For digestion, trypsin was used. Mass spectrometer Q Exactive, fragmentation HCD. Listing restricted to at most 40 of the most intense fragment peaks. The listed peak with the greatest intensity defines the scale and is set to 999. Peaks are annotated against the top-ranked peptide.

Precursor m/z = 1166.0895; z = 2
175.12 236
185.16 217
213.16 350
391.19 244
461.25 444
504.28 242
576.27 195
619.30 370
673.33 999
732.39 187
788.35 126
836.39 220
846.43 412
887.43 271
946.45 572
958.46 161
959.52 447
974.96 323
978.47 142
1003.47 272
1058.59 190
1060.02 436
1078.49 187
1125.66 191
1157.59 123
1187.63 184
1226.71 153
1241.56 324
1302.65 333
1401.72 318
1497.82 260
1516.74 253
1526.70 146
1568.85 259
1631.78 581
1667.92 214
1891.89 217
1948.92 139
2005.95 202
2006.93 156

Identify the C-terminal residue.
Arginine (R).

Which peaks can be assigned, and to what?
175.12 (y1), 185.16 (a2), 213.16 (b2), 391.19 (y3), 504.28 (y4), 619.30 (y5), 732.39 (y6), 846.43 (y7), 946.45 (y16++), 959.52 (y8), 974.96 (y17++), 1003.47 (y18++), 1058.59 (y9), 1060.02 (y19++), 1157.59 (prec-NH3++), 1187.63 (y10), 1302.65 (y11), 1401.72 (y12), 1516.74 (y13), 1631.78 (y14), 1891.89 (y16), 1948.92 (y17), 2005.95 (y18)

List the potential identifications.
#1 IVLGGPYN[+0.9840]DVDEVLNLDLSER: 99%